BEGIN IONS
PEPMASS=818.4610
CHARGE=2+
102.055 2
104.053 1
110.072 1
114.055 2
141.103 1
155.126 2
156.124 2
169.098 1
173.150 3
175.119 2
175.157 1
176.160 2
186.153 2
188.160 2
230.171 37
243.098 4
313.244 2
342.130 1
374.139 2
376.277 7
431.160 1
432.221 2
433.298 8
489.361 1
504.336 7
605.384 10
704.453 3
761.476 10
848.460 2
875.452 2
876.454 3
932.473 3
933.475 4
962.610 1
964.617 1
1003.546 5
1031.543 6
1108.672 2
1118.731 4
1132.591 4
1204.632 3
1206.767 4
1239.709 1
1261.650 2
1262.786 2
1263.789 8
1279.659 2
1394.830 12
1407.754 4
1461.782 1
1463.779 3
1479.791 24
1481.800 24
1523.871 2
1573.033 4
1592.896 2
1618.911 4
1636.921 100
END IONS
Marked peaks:
ion	m/z
tag ion	230.171
y6	761.476
y4	605.384
y2	433.298
y1	376.277
y3	504.336
b8	1031.543
a8	1003.546
y7	1118.731
b9	1132.591
b2	243.098
b7	932.473
y5	704.453
b6	875.452
b3	374.139
immonium E	102.055
y9	1262.786
b1	114.055
b4	431.160
immonium M	104.053
First choice: (+42.01)-AEMGSK(+229.16)GVTAGK(+229.16) [0.99]
PTMs: acetylation on the N-terminus, a TMT 6/10/11-plex tag on K6 and a TMT 6/10/11-plex tag on K12; Error: +0.4 ppm; Matched intensity: 33%; Cleavages seen: 11 of 11; Source protein: Myc box-dependent-interacting protein 1 (BIN1, O00499); Precursor neutral mass: 1634.907 Da; Residues the ladder does not order: none

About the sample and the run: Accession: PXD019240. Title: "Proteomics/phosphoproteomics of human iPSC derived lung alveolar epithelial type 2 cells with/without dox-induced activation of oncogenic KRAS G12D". The biological source of the sample is Homo sapiens. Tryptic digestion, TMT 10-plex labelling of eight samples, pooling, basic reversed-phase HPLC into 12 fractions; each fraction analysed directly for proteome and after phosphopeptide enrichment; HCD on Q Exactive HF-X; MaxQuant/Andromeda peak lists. Enzyme: trypsin. The instrument in this experiment was Q Exactive HF-X. Fragment peaks have been charge-reduced to 1+ wherever their charge could be determined.